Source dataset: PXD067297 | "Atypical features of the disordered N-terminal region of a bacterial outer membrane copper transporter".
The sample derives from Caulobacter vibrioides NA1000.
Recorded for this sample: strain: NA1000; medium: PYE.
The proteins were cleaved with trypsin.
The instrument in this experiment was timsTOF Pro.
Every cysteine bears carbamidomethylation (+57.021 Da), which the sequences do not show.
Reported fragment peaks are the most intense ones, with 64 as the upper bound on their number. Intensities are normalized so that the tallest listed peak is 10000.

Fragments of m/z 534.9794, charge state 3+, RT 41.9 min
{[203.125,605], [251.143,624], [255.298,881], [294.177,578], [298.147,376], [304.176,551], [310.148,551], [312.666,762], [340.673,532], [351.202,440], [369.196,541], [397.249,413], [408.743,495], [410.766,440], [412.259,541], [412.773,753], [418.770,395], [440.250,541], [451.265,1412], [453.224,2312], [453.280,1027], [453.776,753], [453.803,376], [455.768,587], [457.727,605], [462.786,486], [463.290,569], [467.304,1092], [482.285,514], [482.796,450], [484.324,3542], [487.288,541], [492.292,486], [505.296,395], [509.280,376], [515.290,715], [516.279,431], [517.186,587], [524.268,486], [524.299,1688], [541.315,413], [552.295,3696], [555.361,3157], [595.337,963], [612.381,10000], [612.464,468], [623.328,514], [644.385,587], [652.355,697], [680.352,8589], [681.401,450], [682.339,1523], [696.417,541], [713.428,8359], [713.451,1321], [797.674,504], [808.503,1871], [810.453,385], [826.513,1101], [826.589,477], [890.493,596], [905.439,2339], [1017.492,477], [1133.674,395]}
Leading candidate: HLAMVAGPLTGAPLVR
Reliability: high, 90%
Mods: none | Calculated monoisotopic mass: 1601.9076 Da | Share of listed intensity explained: 64% | Cleavages seen: 9 of 15 | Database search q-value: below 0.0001 | Protein match: Multifunctional fusion protein (ribA, A0A0H3C6U2) | Residues: 235-250 | Protein's organism: Caulobacter vibrioides | Neutral mass: 1601.916 Da | Termini: one end was not made by the enzyme | Order taken from the database: H1-M4, P13-R16
Fragment assignments: b3-H2O 304.176, PLTGA internal 440.250, b4 453.224, y9-H2O++ 453.280, y9-NH3++ 453.776, y10-NH3++ 482.285, y4 484.324, a5 524.299, b5 552.295, y5 555.361, a6 595.337, y6 612.381, b6 623.328, a7 652.355, b7 680.352, y7 713.428, y8-H2O 808.503, y8 826.513, b9 890.493, y12-NH3 1133.674